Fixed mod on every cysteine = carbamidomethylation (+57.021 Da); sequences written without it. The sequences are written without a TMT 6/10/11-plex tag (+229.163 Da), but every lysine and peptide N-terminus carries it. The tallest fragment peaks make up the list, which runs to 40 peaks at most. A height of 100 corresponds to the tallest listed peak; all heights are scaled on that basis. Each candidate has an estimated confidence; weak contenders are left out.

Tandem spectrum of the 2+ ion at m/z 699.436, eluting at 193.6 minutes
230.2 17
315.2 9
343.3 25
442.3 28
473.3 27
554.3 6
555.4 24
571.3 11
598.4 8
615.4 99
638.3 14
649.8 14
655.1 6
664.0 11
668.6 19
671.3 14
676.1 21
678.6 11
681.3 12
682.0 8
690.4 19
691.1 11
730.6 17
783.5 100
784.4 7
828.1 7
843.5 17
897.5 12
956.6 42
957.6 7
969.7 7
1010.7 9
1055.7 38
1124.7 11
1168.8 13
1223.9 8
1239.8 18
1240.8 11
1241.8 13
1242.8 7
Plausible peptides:
  LVLLDNLNVR (0.99)
Molecular formula: C60[13C]4H113N16[15N]O17
Bond coverage: 9 of 9
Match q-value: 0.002
Stretches of unproven order: none
Fragment ions:
783.5	b5
615.4	y5
956.6	y8
1055.7	y9
442.3	b2
343.3	b1
555.4	b3
668.6	b4
690.4	precursor-H2O++
843.5	y7
730.6	y6
897.5	b6
1124.7	b8
1010.7	b7
315.2	a1
1223.9	b9
598.4	y5-NH3
784.4	b5 M+1
957.6	y8 M+1

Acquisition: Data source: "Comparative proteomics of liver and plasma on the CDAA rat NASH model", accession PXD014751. The sample material stems from Rattus norvegicus. Sample conditions: strain: Han Wistar (RjHan:WI); time: 12 weeks on diet; diet: CDAA and CSAA animals mixed in one TMT plex. Protein digestion was performed with trypsin. Instrument and fragmentation method: Orbitrap Fusion Lumos, CID. Fragment m/z values are accurate only to about 0.5.